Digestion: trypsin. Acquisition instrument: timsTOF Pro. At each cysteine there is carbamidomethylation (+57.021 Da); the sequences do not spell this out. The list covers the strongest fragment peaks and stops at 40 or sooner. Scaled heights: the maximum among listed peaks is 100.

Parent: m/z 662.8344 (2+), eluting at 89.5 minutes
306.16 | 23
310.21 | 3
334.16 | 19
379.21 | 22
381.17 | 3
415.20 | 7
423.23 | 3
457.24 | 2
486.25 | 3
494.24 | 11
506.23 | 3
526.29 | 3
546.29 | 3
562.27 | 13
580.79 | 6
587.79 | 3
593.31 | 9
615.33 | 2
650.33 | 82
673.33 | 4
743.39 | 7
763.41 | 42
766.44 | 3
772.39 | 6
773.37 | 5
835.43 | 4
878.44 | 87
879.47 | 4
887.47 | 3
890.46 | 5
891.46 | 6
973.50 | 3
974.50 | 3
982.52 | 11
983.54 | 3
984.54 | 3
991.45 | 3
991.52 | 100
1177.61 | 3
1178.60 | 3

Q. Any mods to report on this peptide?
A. No, none to report.

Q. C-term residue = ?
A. R, that is, arginine.

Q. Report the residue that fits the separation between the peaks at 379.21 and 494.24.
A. The interval measures 115.03 and matches aspartate (D), residue mass 115.03.

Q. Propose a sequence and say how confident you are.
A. {"FWLDLGVDGFR": "99%"}

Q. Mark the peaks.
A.
306.16: a2+
334.16: b2+
379.21: y3+
415.20: internal WLD
494.24: y4+
562.27: b4+
580.79: y10-NH3++
593.31: y5+
650.33: y6+
763.41: y7+
878.44: y8+
973.50: y9-H2O+
974.50: y9-NH3+
991.52: y9+
1177.61: y10+

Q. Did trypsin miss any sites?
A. There are none.

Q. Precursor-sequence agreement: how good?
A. Error in ppm: -5.2 (calculated m/z 662.8379).

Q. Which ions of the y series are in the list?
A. y3, y4, y5, y6, y7, y8, y9 and y10.